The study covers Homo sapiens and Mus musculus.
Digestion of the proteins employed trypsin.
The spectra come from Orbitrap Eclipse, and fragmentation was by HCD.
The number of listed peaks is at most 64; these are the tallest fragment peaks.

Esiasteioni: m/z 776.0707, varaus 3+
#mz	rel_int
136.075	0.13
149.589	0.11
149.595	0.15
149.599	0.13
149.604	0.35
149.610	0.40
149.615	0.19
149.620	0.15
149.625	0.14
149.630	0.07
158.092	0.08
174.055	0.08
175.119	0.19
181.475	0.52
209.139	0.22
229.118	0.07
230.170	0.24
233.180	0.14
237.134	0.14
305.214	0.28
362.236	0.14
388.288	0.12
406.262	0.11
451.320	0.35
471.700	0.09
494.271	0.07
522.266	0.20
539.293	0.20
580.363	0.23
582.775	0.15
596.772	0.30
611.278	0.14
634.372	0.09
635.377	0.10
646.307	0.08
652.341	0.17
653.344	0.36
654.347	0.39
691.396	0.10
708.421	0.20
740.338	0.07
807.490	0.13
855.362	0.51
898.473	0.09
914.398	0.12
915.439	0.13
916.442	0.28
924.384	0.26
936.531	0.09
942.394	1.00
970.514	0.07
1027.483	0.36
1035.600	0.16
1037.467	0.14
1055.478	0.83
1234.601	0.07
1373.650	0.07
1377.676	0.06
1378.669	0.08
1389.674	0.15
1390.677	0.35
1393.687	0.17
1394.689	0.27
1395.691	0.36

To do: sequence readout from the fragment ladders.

The precursor, m/z 776.0707 with charge state 3+, has neutral mass 2325.190 Da.

y series read C-terminus first; origin at water plus a proton (19.018):
y1 451.320: +432.302 = K(+304.21)
y2 580.363: +129.043 = E
y3 708.421: +128.058 = Q
y4 807.490: +99.069 = V
y5 936.531: +129.041 = E
y6 1035.600: +99.069 = V
From the last y ion up to MH+: 1290.60 = residues left unassigned

Start at 1.007 (a proton) and follow the b series from the N-terminus:
b1 362.236: +361.229 = G with the terminal +304.21
b2 522.266: +160.030 = C(+57.02)
b ion 740.338: +218.072 = a gap, perhaps A + M(+15.99), or M + S
b ion 855.362: +115.024 = D
b ion 942.394: +87.032 = S
b ion 1055.478: +113.084 = L/I
b ion 1390.677: +335.199 = residues left unassigned

Between the cleavages of b 1055.478 and y 1035.600, by the precursor mass: 236.13 = a gap, perhaps H + V

Result: (tmtpro)-GC(cam)(218.072 Da)DSL(236.13 Da)VEVQEK(tmtpro), incomplete where a mass is shown. Mass does not tell L from I, so L stands for either.

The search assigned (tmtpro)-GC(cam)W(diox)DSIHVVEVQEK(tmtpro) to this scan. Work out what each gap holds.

W(diox) weighs 218.069, for the gap of 218.072.
HV weighs 236.127, for the gap of 236.13.
Peptide mass: 2325.192 Da (calculated).

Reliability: probable, 90%
Fragment annotation:
mz,ion
305.214,cleaved tag
362.236,b1
451.320,y1
494.271,a2
522.266,b2
580.363,y2
596.772,b7++
646.307,b8++
691.396,y3-NH3
708.421,y3
740.338,b3
807.490,y4
855.362,b4
914.398,a5
924.384,b5-H2O
936.531,y5
942.394,b5
1027.483,a6
1035.600,y6
1037.467,b6-H2O
1055.478,b6
1390.677,b9